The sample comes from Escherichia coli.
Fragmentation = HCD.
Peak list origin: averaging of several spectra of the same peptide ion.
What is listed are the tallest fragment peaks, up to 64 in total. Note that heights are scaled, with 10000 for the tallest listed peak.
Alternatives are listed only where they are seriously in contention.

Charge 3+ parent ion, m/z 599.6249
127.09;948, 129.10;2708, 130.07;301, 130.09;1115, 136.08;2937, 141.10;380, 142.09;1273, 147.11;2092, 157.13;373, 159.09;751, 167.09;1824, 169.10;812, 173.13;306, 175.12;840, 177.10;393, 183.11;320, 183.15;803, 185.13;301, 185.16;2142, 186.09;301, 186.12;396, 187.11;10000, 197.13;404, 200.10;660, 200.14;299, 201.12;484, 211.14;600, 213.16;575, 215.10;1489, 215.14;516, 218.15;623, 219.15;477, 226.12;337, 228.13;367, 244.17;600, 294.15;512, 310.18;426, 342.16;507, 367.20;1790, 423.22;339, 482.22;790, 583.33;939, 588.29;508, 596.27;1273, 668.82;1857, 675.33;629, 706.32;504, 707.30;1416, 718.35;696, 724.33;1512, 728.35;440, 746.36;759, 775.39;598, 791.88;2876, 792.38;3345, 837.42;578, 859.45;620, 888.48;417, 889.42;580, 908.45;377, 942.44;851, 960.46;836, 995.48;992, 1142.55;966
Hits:
1) DVFVH[+57.0215]FSAIQNDGYK: 0.99
Modifications: carbamidomethylation on H5 | Molecular formula: C82H117N21O25 | Share of listed intensity explained: 66% | Bonds covered: 13 of 14 | From protein: Cold shock protein CspA (cspA, P0A9X9) | Location: 29-43 | Protein's organism: Escherichia coli | Stretches of unproven order: D1-V2
Ions assigned:
ion	m/z
a2	187.11
y13^2 isotope	792.38
Imm-Y	136.08
y13^2	791.88
y1-H2O	129.10
y1	147.11
y11^2	668.82
y3	367.20
y6	724.33
b2	215.10
y6-NH3	707.30
y5	596.27
y1-NH3	130.09
y9	995.48
y10	1142.55
b8-H2O	942.44
b8	960.46
y4	482.22
y12^2	718.35
b7	889.42
y7	837.42
internal VH[+57.0215]	294.15
internal FVH[+57.0215]F	588.29
internal H[+57.0215]F	342.16
y6-H2O	706.32
y2	310.18
y8	908.45
internal AI-CO	157.13
internal AI	185.13